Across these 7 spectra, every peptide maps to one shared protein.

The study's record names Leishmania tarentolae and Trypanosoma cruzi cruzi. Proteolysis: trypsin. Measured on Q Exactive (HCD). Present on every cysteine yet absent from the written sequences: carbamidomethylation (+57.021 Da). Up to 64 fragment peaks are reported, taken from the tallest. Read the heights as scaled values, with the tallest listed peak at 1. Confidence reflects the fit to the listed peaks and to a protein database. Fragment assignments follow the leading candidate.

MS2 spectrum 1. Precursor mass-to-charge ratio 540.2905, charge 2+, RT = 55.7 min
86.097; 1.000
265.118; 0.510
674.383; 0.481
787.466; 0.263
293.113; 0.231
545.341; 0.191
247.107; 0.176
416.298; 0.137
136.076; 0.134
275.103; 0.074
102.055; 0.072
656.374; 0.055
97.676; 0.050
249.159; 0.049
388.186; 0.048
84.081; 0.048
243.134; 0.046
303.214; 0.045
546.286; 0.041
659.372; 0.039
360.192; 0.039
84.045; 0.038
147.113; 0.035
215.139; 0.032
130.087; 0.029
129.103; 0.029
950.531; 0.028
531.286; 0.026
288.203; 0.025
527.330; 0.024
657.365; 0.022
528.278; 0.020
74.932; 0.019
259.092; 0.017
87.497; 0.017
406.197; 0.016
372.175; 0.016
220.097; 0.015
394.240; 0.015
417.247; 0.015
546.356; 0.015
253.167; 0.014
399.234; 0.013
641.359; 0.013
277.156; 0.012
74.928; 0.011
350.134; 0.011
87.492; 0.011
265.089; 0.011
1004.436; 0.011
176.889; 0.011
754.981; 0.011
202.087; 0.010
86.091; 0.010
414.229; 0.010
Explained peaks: y1 (147.11), y2 (303.21), y3 (416.30), y4 (545.34), y5 (674.38), y6 (787.47), y6^2 (394.24), y7 (950.53), b2 (293.11), b3 (406.20), y1-H2O (129.10), y1-NH3 (130.09), y4-H2O (527.33), y5-H2O (656.37), b2-H2O (275.10), b3-H2O (388.19), a1 (102.06), a2 (265.12), precursor-H2O^2 (531.29), int IE-CO (215.14), int IE (243.13), int YI-CO (249.16), int EE (259.09), int YI (277.16), int IEE (372.18), int ELR (399.23), int EELR (528.28), Imm-E-H2O (84.05), Imm-K-NH3 (84.08), Imm-L/I (86.10), Imm-Y (136.08)
Shortlist:
1. EYIEELRK, probability 99%

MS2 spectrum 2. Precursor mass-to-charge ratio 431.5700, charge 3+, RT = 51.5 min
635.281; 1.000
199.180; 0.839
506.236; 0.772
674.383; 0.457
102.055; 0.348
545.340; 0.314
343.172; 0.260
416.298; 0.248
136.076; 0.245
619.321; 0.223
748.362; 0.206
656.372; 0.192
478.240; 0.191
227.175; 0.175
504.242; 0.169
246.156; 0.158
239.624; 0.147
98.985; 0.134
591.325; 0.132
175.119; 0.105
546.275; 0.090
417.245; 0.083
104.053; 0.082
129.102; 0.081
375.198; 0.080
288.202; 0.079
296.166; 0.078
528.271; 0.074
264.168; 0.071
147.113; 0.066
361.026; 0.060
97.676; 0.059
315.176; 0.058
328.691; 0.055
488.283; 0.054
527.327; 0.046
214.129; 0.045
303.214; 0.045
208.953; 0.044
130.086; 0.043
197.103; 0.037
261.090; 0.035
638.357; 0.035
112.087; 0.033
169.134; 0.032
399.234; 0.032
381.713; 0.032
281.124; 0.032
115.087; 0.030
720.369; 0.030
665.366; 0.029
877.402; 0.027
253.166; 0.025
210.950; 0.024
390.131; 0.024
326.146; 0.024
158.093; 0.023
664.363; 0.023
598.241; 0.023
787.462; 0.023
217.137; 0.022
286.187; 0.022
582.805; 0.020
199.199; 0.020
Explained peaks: y1 (147.11), y2 (303.21), y3 (416.30), y4 (545.34), y5 (674.38), y6 (787.46), b2 (214.13), b3 (343.17), b4 (506.24), b5 (619.32), b6 (748.36), b7 (877.40), y1-H2O (129.10), y1-NH3 (130.09), y2-NH3 (286.19), y4-H2O (527.33), y4-H2O^2 (264.17), y5-H2O (656.37), y5-H2O^2 (328.69), b2-NH3 (197.10), b3-NH3 (326.15), a3 (315.18), a4 (478.24), a5 (591.33), a6 (720.37), int ELR (399.23), Imm-E (102.06), Imm-R-NH3 (112.09), Imm-Y (136.08)
Shortlist:
1. GREYIEELRK, probability 99%

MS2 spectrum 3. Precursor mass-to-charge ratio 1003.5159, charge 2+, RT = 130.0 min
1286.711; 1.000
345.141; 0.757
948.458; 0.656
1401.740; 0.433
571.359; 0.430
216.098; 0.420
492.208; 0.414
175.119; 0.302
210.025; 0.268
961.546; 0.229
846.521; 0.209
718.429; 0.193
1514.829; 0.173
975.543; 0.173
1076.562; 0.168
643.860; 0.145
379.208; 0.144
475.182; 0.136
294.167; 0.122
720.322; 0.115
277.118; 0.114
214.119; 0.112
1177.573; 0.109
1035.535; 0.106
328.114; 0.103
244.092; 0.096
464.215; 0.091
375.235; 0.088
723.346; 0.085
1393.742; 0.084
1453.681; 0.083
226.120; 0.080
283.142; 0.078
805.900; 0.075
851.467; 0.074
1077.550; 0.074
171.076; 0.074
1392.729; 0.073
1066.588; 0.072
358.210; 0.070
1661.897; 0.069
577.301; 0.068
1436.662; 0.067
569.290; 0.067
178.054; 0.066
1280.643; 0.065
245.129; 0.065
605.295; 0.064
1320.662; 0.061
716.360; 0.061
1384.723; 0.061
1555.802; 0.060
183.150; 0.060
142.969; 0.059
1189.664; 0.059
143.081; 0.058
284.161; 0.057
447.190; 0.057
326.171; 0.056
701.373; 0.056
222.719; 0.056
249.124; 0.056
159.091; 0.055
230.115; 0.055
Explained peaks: y1 (175.12), y3 (375.24), y5 (571.36), y6 (718.43), y7 (846.52), y8 (961.55), y10 (1189.66), y11 (1286.71), y11^2 (643.86), y12 (1401.74), y12^2 (701.37), y13 (1514.83), y14 (1661.90), b2 (216.10), b3 (345.14), b4 (492.21), b5 (605.30), b6 (720.32), y3-NH3 (358.21), y12-NH3 (1384.72), b3-NH3 (328.11), b4-NH3 (475.18), a4 (464.22), a5 (577.30), int NE (244.09), int FP (245.13), int EF-CO (249.12), int EF (277.12), int PVS (284.16), int IDP (326.17), int PIDDK (569.29), int PIDDKF (716.36)
Shortlist:
1. TNEFIDPIDDKFPVSIR, probability 99%

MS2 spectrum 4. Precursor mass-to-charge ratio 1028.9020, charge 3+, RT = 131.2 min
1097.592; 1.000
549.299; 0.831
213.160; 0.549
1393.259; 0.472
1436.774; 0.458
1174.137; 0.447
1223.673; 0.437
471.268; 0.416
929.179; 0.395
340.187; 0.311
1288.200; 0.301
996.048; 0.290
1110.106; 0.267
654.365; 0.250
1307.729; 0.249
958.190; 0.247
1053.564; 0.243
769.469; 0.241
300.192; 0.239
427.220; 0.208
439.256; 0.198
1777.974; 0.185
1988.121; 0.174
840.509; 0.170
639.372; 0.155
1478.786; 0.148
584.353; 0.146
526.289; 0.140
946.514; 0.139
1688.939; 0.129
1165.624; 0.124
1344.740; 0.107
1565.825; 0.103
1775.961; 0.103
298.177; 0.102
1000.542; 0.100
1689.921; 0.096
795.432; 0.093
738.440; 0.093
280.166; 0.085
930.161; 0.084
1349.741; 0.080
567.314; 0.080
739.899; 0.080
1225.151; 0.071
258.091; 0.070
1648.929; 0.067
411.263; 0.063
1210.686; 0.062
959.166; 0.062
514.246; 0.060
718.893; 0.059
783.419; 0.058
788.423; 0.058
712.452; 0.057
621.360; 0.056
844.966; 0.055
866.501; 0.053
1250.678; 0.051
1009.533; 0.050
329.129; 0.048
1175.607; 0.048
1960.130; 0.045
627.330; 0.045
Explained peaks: y4 (471.27), y5 (584.35), y6 (712.45), y7 (769.47), y8 (840.51), y9 (1000.54), y10 (1097.59), y10^2 (549.30), y11 (1210.69), y12 (1307.73), y12^2 (654.37), y13 (1436.77), y13^2 (718.89), y14 (1565.83), y14^2 (783.42), y17^2 (946.51), y18^2 (996.05), y19^2 (1053.56), y20^2 (1110.11), y21^2 (1174.14), y22^2 (1223.67), y23^2 (1288.20), y24^2 (1344.74), y25^2 (1393.26), y25^3 (929.18), y26^3 (958.19), b2 (213.16), b3 (300.19), b6 (639.37), b7 (738.44), b8 (866.50), b15 (1648.93), b16 (1777.97), b18 (1988.12), y21-NH3^2 (1165.62), b6-H2O (621.36), int PC (258.09), int LSP-H2O (280.17), int LSP (298.18), int PCA (329.13), int PLE (340.19), int LSPL (411.26), int SPLE (427.22), int PLEV (439.26), int PCAGK (514.25), int PLEVQ (567.31), int PCAGKI (627.33)
Shortlist:
1. VLSPLEVQLDVGRLEEPLPCAGKIPAQR, probability 99%

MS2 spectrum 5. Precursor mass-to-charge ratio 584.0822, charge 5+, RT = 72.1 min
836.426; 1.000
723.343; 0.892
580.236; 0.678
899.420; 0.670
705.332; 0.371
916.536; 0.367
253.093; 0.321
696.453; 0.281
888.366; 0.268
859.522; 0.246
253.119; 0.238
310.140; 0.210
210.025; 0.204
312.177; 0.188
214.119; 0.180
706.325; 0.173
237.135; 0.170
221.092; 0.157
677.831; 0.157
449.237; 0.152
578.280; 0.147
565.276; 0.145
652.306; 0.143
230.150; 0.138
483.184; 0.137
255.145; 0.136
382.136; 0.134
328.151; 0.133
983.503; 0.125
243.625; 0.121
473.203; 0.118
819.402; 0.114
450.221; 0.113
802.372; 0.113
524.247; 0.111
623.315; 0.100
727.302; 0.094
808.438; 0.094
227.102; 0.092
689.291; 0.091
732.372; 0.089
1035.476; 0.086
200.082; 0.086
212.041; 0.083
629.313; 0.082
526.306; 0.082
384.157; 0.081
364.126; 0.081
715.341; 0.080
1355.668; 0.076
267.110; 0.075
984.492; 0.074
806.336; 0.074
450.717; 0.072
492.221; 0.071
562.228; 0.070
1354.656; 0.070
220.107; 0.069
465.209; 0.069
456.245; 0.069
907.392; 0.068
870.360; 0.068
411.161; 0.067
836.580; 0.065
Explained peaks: y2 (312.18), y3 (449.24), y4 (578.28), y5 (715.34), y6 (802.37), y7 (899.42), y7^2 (450.22), y10^2 (629.31), y11 (1354.66), y11^2 (677.83), b2 (214.12), b5 (565.28), b6 (652.31), b7 (723.34), b8 (836.43), b9 (983.50), b7-H2O (705.33), b7-NH3 (706.33), b8-NH3 (819.40), int PE (227.10), int TK (230.15), int VH (237.14), int HD (253.09), int EH (267.11), int PTE-H2O (310.14), int PTE (328.15), int EHD-H2O (364.13), int EHD (382.14), int HDSA (411.16), int PETK (456.25), int PTEH (465.21), int TEHD (483.18), int PTEHD (580.24), y11 iso1 (1355.67)
Shortlist:
1. NVVHDSALFPTEHDPETKPSHEHHR, probability 99%

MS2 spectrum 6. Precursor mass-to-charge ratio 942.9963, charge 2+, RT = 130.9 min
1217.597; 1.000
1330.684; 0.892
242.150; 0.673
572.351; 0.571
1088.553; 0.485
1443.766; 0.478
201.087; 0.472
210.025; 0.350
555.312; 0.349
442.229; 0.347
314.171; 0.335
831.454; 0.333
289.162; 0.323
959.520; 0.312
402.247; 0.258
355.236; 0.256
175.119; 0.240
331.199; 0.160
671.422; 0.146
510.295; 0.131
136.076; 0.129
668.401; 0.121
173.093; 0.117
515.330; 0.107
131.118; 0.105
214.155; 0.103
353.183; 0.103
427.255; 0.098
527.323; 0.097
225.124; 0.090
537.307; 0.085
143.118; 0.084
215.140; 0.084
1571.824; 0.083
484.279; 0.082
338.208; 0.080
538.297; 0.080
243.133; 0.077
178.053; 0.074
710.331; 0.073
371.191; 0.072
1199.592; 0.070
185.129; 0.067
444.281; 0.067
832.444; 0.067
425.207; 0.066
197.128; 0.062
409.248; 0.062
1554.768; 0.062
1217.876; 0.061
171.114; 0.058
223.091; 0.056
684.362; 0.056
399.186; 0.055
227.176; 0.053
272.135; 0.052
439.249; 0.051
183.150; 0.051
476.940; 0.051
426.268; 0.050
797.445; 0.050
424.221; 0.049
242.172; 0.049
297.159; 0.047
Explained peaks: y1 (175.12), y2 (289.16), y3 (402.25), y4 (515.33), y5 (572.35), y6 (671.42), y7 (831.45), y8 (959.52), y9 (1088.55), y10 (1217.60), y11 (1330.68), y12 (1443.77), y13 (1571.82), b2 (201.09), b3 (314.17), b4 (442.23), b5 (555.31), b6 (668.40), b7 (797.45), y2-NH3 (272.14), y10-H2O (1199.59), b4-H2O (424.22), b4-NH3 (425.21), b5-H2O (537.31), a2 (173.09), a5 (527.32), int GL-CO (143.12), int GL (171.11), int LQ-CO (214.16), int EL-CO (215.14), int EL-H2O (225.12), int LL (227.18), int LQ (242.15), int EL (243.13), int ELQ-H2O (353.18), int LQL (355.24), int ELQ (371.19), int ELQL (484.28)
Shortlist:
1. AELQLLEEQCVGLINR, probability 99%

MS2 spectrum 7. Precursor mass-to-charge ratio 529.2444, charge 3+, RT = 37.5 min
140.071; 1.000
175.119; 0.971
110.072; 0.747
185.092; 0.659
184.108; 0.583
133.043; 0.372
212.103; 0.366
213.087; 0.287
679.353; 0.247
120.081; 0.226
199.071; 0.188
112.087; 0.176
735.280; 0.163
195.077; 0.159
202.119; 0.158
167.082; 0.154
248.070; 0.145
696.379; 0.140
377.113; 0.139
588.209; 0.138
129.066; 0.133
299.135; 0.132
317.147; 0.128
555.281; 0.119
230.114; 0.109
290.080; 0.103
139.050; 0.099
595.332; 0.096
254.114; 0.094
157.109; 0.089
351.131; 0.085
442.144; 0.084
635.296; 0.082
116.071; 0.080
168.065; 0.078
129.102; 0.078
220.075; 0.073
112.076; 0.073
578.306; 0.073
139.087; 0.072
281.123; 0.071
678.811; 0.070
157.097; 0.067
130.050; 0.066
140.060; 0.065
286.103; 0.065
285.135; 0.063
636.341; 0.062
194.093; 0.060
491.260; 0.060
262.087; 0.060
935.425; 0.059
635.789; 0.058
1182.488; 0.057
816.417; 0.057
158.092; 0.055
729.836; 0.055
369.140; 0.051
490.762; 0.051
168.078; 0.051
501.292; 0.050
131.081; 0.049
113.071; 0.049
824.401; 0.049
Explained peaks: y1 (175.12), y4 (595.33), y5 (696.38), y7^2 (490.76), y8^2 (555.28), y9^2 (635.30), y10^2 (678.81), b2 (230.11), b3 (317.15), y1-H2O (157.11), y1-NH3 (158.09), y4-NH3 (578.31), y5-NH3 (679.35), y6-NH3 (816.42), b2-H2O (212.10), b2-NH3 (213.09), b3-H2O (299.14), b5-H2O (588.21), b6-H2O (735.28), a2 (202.12), int SC-CO (220.08), int SC (248.07), int CE-CO (262.09), int FH (285.14), int CE (290.08), int SCE (377.11), Imm-H (110.07), Imm-R-NH3 (112.09), Imm-F (120.08), Imm-C(cam) (133.04), y7^2 iso1 (491.26)
Shortlist:
1. QTSCEFHTTYRR, probability 99%

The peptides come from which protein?
Uncharacterized protein (LtaPh_3300100, A0A640KW45, Leishmania tarentolae).

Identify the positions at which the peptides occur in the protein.
TNEFIDPIDDKFPVSIR (40-56), GREYIEELRK (110-119), EYIEELRK (112-119), VLSPLEVQLDVGRLEEPLPCAGKIPAQR (175-202), AELQLLEEQCVGLINR (328-343), QTSCEFHTTYRR (429-440), NVVHDSALFPTEHDPETKPSHEHHR (441-465).

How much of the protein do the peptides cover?
Residues covered: 108; residues in the protein: 505; coverage: 21%.